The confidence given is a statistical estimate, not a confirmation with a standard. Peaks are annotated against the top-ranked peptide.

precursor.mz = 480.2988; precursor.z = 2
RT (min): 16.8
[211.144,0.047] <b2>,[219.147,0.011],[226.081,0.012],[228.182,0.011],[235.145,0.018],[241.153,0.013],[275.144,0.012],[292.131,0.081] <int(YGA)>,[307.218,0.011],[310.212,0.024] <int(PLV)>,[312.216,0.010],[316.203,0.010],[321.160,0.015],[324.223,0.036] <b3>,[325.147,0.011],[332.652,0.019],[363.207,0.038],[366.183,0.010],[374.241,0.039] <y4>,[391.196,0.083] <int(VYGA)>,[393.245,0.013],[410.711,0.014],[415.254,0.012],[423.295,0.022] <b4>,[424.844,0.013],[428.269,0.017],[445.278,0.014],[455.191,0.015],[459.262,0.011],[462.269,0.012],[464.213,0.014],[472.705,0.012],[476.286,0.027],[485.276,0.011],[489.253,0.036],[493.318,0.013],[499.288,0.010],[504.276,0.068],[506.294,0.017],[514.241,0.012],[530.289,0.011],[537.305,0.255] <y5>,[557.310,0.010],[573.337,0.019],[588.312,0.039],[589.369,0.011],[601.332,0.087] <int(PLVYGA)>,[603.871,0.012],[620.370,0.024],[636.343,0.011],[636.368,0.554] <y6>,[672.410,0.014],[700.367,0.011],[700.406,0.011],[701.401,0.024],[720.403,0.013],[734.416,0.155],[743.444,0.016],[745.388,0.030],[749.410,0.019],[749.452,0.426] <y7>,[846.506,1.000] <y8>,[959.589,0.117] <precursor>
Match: IPLVYGAVK
How sure: 95%
Close rivals: none
Calculated monoisotopic mass: 958.5852 Da
Error: -2.2 ppm
Share of listed intensity explained: 74%
Cleavages seen: 5 of 8
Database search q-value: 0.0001
Source protein: UBA/THIF-type NAD/FAD binding protein (Amuc_0522, B2UNZ0)
Position in protein: 146-154
Neutral mass: 958.583 Da
Order not fixed by the main ion series: G6-K9

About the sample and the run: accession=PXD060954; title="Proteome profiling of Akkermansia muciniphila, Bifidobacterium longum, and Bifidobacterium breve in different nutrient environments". Organism(s): Akkermansia muciniphila ATCC BAA-835. Conditions of this sample: strain: ATCC BAA-835; treatment: monoculture; medium: BHI base medium; material: cell pellet; time: 24 h. The digesting enzyme was trypsin. MS instrument: timsTOF Pro.